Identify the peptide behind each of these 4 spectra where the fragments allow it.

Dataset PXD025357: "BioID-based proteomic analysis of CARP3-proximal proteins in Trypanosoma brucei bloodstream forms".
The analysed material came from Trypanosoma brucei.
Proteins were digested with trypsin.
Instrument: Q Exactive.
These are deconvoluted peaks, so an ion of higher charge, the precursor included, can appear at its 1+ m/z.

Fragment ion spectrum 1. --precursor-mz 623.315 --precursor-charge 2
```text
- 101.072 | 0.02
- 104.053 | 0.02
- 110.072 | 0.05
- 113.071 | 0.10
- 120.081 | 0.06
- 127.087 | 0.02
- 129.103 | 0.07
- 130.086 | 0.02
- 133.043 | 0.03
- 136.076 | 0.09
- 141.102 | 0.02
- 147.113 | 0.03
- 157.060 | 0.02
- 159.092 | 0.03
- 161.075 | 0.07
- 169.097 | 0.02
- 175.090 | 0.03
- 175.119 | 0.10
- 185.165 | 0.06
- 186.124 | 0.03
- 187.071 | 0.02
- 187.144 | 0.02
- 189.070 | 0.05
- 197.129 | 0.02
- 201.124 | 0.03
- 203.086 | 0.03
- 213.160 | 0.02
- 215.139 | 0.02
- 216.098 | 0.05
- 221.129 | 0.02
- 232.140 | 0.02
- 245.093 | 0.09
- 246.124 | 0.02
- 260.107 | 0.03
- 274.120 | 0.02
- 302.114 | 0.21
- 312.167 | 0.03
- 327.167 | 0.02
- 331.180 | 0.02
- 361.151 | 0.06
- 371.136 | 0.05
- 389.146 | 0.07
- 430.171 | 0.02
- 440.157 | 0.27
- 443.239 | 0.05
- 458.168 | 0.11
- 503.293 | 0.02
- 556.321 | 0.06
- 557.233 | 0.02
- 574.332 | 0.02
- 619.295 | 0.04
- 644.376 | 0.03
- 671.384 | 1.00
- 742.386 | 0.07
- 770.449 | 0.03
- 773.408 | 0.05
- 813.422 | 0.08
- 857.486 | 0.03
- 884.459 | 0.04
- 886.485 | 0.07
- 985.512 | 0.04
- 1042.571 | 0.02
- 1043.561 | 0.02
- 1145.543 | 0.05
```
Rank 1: FN(-17.03)GSSVPASAIGR
Reliability: medium, 75%
Fragment ions:
```text
- 101.072 | 0.02 <none>
- 104.053 | 0.02 <none>
- 110.072 | 0.05 <none>
- 113.071 | 0.10 <none>
- 120.081 | 0.06 <Imm-F>
- 127.087 | 0.02 <none>
- 129.103 | 0.07 <none>
- 130.086 | 0.02 <none>
- 133.043 | 0.03 <none>
- 136.076 | 0.09 <none>
- 141.102 | 0.02 <internal-PA-CO>
- 147.113 | 0.03 <none>
- 157.060 | 0.02 <none>
- 159.092 | 0.03 <none>
- 161.075 | 0.07 <none>
- 169.097 | 0.02 <internal-PA>
- 175.090 | 0.03 <none>
- 175.119 | 0.10 <y1>
- 185.165 | 0.06 <none>
- 186.124 | 0.03 <none>
- 187.071 | 0.02 <none>
- 187.144 | 0.02 <none>
- 189.070 | 0.05 <none>
- 197.129 | 0.02 <internal-VP>
- 201.124 | 0.03 <none>
- 203.086 | 0.03 <none>
- 213.160 | 0.02 <none>
- 215.139 | 0.02 <none>
- 216.098 | 0.05 <none>
- 221.129 | 0.02 <none>
- 232.140 | 0.02 <y2>
- 245.093 | 0.09 <b2>
- 246.124 | 0.02 <none>
- 260.107 | 0.03 <none>
- 274.120 | 0.02 <a3>
- 302.114 | 0.21 <b3>
- 312.167 | 0.03 <none>
- 327.167 | 0.02 <internal-PASA>
- 331.180 | 0.02 <none>
- 361.151 | 0.06 <a4>
- 371.136 | 0.05 <b4-H2O>
- 389.146 | 0.07 <b4>
- 430.171 | 0.02 <none>
- 440.157 | 0.27 <none>
- 443.239 | 0.05 <none>
- 458.168 | 0.11 <b5-H2O>
- 503.293 | 0.02 <y5>
- 556.321 | 0.06 <y6-H2O>
- 557.233 | 0.02 <b6-H2O>
- 574.332 | 0.02 <y6>
- 619.295 | 0.04 <none>
- 644.376 | 0.03 <none>
- 671.384 | 1.00 <y7>
- 742.386 | 0.07 <none>
- 770.449 | 0.03 <y8>
- 773.408 | 0.05 <none>
- 813.422 | 0.08 <none>
- 857.486 | 0.03 <y9>
- 884.459 | 0.04 <none>
- 886.485 | 0.07 <none>
- 985.512 | 0.04 <none>
- 1042.571 | 0.02 <none>
- 1043.561 | 0.02 <none>
- 1145.543 | 0.05 <none>
```

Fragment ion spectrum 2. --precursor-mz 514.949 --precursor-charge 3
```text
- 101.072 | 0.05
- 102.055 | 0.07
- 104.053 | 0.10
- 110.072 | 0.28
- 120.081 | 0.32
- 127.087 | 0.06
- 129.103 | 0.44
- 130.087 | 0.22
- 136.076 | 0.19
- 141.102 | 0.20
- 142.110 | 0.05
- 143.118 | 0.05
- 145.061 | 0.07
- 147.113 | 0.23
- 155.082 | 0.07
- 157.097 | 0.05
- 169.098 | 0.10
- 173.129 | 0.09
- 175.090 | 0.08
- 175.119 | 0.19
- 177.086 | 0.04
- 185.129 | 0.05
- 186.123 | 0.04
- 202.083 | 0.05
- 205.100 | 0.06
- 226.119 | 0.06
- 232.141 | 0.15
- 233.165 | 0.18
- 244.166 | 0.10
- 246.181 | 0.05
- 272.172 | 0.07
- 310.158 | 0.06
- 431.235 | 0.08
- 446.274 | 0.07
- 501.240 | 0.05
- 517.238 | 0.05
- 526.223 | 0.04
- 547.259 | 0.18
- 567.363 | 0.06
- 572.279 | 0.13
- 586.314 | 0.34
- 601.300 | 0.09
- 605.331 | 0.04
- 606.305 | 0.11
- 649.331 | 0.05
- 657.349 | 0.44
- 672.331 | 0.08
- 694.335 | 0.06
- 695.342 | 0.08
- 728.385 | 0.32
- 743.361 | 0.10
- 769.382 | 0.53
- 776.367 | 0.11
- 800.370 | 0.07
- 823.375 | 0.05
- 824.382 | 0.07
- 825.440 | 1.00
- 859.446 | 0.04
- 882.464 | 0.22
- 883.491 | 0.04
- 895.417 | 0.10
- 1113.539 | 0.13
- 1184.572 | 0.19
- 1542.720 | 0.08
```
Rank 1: K(+57.02)TMEINTTHAIVK
Reliability: low, 55%
Other candidates: (+57.02)-KTMEINTTHAIVK (very low, 10%); KTM(+57.02)EINTTHAIVK (very low, 5%)
The peaks do not settle the modification site.
Fragment ions for the first candidate:
```text
- 101.072 | 0.05 <none>
- 102.055 | 0.07 <Imm-E>
- 104.053 | 0.10 <Imm-M>
- 110.072 | 0.28 <Imm-H>
- 120.081 | 0.32 <none>
- 127.087 | 0.06 <none>
- 129.103 | 0.44 <y1-H2O>
- 130.087 | 0.22 <y1-NH3>
- 136.076 | 0.19 <none>
- 141.102 | 0.20 <none>
- 142.110 | 0.05 <none>
- 143.118 | 0.05 <none>
- 145.061 | 0.07 <none>
- 147.113 | 0.23 <y1>
- 155.082 | 0.07 <none>
- 157.097 | 0.05 <none>
- 169.098 | 0.10 <none>
- 173.129 | 0.09 <none>
- 175.090 | 0.08 <none>
- 175.119 | 0.19 <none>
- 177.086 | 0.04 <none>
- 185.129 | 0.05 <none>
- 186.123 | 0.04 <none>
- 202.083 | 0.05 <none>
- 205.100 | 0.06 <none>
- 226.119 | 0.06 <none>
- 232.141 | 0.15 <none>
- 233.165 | 0.18 <none>
- 244.166 | 0.10 <none>
- 246.181 | 0.05 <y2>
- 272.172 | 0.07 <none>
- 310.158 | 0.06 <none>
- 431.235 | 0.08 <none>
- 446.274 | 0.07 <none>
- 501.240 | 0.05 <none>
- 517.238 | 0.05 <none>
- 526.223 | 0.04 <none>
- 547.259 | 0.18 <b4>
- 567.363 | 0.06 <y5>
- 572.279 | 0.13 <none>
- 586.314 | 0.34 <none>
- 601.300 | 0.09 <none>
- 605.331 | 0.04 <none>
- 606.305 | 0.11 <none>
- 649.331 | 0.05 <b11^2+>
- 657.349 | 0.44 <none>
- 672.331 | 0.08 <none>
- 694.335 | 0.06 <none>
- 695.342 | 0.08 <none>
- 728.385 | 0.32 <none>
- 743.361 | 0.10 <none>
- 769.382 | 0.53 <none>
- 776.367 | 0.11 <none>
- 800.370 | 0.07 <none>
- 823.375 | 0.05 <none>
- 824.382 | 0.07 <none>
- 825.440 | 1.00 <none>
- 859.446 | 0.04 <none>
- 882.464 | 0.22 <none>
- 883.491 | 0.04 <y8>
- 895.417 | 0.10 <none>
- 1113.539 | 0.13 <b9>
- 1184.572 | 0.19 <b10>
- 1542.720 | 0.08 <none>
```

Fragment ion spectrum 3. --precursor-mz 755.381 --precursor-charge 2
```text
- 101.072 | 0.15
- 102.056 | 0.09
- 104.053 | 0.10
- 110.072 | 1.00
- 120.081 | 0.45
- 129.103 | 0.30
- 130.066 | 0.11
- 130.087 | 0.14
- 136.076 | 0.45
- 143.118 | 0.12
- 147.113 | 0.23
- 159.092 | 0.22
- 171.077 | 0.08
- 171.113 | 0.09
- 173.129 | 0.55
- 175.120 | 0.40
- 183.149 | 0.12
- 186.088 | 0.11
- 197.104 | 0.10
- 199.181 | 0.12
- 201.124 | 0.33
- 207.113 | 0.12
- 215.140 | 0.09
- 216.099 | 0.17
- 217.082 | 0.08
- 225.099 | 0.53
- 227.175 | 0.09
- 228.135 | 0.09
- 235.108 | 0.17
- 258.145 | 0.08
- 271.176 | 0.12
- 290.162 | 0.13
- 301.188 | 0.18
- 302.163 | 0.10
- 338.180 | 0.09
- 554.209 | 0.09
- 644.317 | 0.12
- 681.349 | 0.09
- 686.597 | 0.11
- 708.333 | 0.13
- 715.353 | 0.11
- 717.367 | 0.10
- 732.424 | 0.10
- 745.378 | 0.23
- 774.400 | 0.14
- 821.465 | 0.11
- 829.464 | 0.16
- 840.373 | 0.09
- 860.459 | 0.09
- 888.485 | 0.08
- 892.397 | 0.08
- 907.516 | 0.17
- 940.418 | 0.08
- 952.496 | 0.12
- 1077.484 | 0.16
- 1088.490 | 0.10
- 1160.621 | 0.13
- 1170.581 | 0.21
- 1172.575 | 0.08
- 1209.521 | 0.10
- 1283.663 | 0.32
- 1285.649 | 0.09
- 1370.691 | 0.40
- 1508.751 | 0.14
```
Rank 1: HSISMMYWLLAR as its M+2 isotope
Reliability: high, 98%
Explained intensity: 38%
Fragment ions:
```text
- 101.072 | 0.15 <none>
- 102.056 | 0.09 <none>
- 104.053 | 0.10 <Imm-M>
- 110.072 | 1.00 <Imm-H>
- 120.081 | 0.45 <none>
- 129.103 | 0.30 <none>
- 130.066 | 0.11 <none>
- 130.087 | 0.14 <none>
- 136.076 | 0.45 <Imm-Y>
- 143.118 | 0.12 <none>
- 147.113 | 0.23 <none>
- 159.092 | 0.22 <Imm-W>
- 171.077 | 0.08 <none>
- 171.113 | 0.09 <none>
- 173.129 | 0.55 <none>
- 175.120 | 0.40 <y1>
- 183.149 | 0.12 <none>
- 186.088 | 0.11 <none>
- 197.104 | 0.10 <a2>
- 199.181 | 0.12 <none>
- 201.124 | 0.33 <none>
- 207.113 | 0.12 <none>
- 215.140 | 0.09 <none>
- 216.099 | 0.17 <none>
- 217.082 | 0.08 <none>
- 225.099 | 0.53 <b2>
- 227.175 | 0.09 <none>
- 228.135 | 0.09 <none>
- 235.108 | 0.17 <none>
- 258.145 | 0.08 <none>
- 271.176 | 0.12 <none>
- 290.162 | 0.13 <none>
- 301.188 | 0.18 <none>
- 302.163 | 0.10 <none>
- 338.180 | 0.09 <b3>
- 554.209 | 0.09 <none>
- 644.317 | 0.12 <none>
- 681.349 | 0.09 <none>
- 686.597 | 0.11 <none>
- 708.333 | 0.13 <none>
- 715.353 | 0.11 <none>
- 717.367 | 0.10 <none>
- 732.424 | 0.10 <none>
- 745.378 | 0.23 <precursor-H2O^2+>
- 774.400 | 0.14 <none>
- 821.465 | 0.11 <y6>
- 829.464 | 0.16 <none>
- 840.373 | 0.09 <none>
- 860.459 | 0.09 <none>
- 888.485 | 0.08 <none>
- 892.397 | 0.08 <none>
- 907.516 | 0.17 <none>
- 940.418 | 0.08 <none>
- 952.496 | 0.12 <y7>
- 1077.484 | 0.16 <none>
- 1088.490 | 0.10 <none>
- 1160.621 | 0.13 <none>
- 1170.581 | 0.21 <y9>
- 1172.575 | 0.08 <none>
- 1209.521 | 0.10 <none>
- 1283.663 | 0.32 <y10>
- 1285.649 | 0.09 <none>
- 1370.691 | 0.40 <y11>
- 1508.751 | 0.14 <none>
```

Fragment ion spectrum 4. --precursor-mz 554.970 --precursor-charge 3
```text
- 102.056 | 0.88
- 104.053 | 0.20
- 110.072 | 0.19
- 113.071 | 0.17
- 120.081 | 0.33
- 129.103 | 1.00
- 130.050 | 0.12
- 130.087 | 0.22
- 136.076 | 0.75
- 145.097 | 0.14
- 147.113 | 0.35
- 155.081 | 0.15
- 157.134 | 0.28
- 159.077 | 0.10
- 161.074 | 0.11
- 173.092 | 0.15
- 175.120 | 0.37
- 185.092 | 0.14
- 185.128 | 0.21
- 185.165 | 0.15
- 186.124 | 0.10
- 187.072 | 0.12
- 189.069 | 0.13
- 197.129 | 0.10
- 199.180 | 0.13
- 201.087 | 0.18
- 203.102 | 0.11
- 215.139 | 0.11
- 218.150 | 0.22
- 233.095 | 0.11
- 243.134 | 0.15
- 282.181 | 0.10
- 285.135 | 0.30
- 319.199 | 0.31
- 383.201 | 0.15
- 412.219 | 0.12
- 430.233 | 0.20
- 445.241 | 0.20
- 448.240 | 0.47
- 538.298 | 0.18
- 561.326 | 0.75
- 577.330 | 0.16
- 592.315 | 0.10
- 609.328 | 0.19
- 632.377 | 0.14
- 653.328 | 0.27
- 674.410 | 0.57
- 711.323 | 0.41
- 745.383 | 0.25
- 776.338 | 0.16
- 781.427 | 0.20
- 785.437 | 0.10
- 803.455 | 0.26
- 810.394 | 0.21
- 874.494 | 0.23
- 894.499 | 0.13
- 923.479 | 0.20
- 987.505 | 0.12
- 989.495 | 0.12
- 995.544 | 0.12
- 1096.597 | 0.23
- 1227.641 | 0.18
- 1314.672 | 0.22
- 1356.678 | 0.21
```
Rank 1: (+57.02)-LKTPYEAELIETAK
Reliability: low, 40%
Other candidates: LK(+57.02)TPYEAELIETAK (very low, 30%)
The peaks do not settle the modification site.
Fragment ions for the first candidate:
```text
- 102.056 | 0.88 <Imm-E>
- 104.053 | 0.20 <none>
- 110.072 | 0.19 <none>
- 113.071 | 0.17 <none>
- 120.081 | 0.33 <none>
- 129.103 | 1.00 <y1-H2O>
- 130.050 | 0.12 <none>
- 130.087 | 0.22 <y1-NH3>
- 136.076 | 0.75 <Imm-Y>
- 145.097 | 0.14 <none>
- 147.113 | 0.35 <y1>
- 155.081 | 0.15 <none>
- 157.134 | 0.28 <none>
- 159.077 | 0.10 <none>
- 161.074 | 0.11 <none>
- 173.092 | 0.15 <none>
- 175.120 | 0.37 <none>
- 185.092 | 0.14 <none>
- 185.128 | 0.21 <none>
- 185.165 | 0.15 <none>
- 186.124 | 0.10 <none>
- 187.072 | 0.12 <none>
- 189.069 | 0.13 <none>
- 197.129 | 0.10 <none>
- 199.180 | 0.13 <none>
- 201.087 | 0.18 <none>
- 203.102 | 0.11 <none>
- 215.139 | 0.11 <none>
- 218.150 | 0.22 <y2>
- 233.095 | 0.11 <none>
- 243.134 | 0.15 <none>
- 282.181 | 0.10 <b2-NH3>
- 285.135 | 0.30 <none>
- 319.199 | 0.31 <y3>
- 383.201 | 0.15 <none>
- 412.219 | 0.12 <none>
- 430.233 | 0.20 <y4-H2O>
- 445.241 | 0.20 <none>
- 448.240 | 0.47 <y4>
- 538.298 | 0.18 <none>
- 561.326 | 0.75 <y5>
- 577.330 | 0.16 <none>
- 592.315 | 0.10 <none>
- 609.328 | 0.19 <none>
- 632.377 | 0.14 <none>
- 653.328 | 0.27 <none>
- 674.410 | 0.57 <y6>
- 711.323 | 0.41 <none>
- 745.383 | 0.25 <none>
- 776.338 | 0.16 <none>
- 781.427 | 0.20 <none>
- 785.437 | 0.10 <y7-H2O>
- 803.455 | 0.26 <y7>
- 810.394 | 0.21 <none>
- 874.494 | 0.23 <y8>
- 894.499 | 0.13 <none>
- 923.479 | 0.20 <none>
- 987.505 | 0.12 <none>
- 989.495 | 0.12 <b8>
- 995.544 | 0.12 <none>
- 1096.597 | 0.23 <none>
- 1227.641 | 0.18 <none>
- 1314.672 | 0.22 <none>
- 1356.678 | 0.21 <none>
```